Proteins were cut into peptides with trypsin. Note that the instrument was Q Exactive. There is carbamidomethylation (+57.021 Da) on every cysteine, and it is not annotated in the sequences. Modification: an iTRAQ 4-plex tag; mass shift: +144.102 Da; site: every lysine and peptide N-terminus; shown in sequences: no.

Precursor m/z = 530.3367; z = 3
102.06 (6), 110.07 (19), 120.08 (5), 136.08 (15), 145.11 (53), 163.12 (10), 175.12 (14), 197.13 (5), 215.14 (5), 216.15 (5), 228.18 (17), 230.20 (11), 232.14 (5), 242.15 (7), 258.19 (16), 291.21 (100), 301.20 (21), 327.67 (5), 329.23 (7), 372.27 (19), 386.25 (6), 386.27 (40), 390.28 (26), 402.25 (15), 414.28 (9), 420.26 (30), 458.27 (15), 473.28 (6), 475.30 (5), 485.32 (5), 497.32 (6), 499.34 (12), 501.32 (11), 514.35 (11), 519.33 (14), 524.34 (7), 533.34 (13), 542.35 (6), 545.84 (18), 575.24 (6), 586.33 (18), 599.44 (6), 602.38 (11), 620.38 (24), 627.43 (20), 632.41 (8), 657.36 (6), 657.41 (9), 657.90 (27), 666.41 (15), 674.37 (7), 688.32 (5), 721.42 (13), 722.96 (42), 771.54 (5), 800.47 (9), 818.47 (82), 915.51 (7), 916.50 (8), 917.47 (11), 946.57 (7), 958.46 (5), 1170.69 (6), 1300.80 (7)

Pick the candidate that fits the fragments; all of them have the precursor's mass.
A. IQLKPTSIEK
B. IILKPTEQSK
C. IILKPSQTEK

A, IQLKPTSIEK. Matches among the b and y ions: 14 for A, 4 for B and 4 for C.

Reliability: 0.99
Annotated peaks: 102.06 -> imm E, 145.11 -> tag ion, 230.20 -> a1, 242.15 -> internal-QL, 258.19 -> b1, 291.21 -> y1, 386.27 -> b4++, 402.25 -> y2-H2O, 420.26 -> y2, 485.32 -> b6++, 499.34 -> b3, 514.35 -> internal-QLK, 524.34 -> precursor-H2O+++, 533.34 -> y3, 545.84 -> y7++, 602.38 -> y8++, 620.38 -> y4, 657.41 -> y9-H2O++, 657.90 -> y9-NH3++, 666.41 -> y9++, 721.42 -> y5, 771.54 -> b4, 800.47 -> y6-H2O, 818.47 -> y6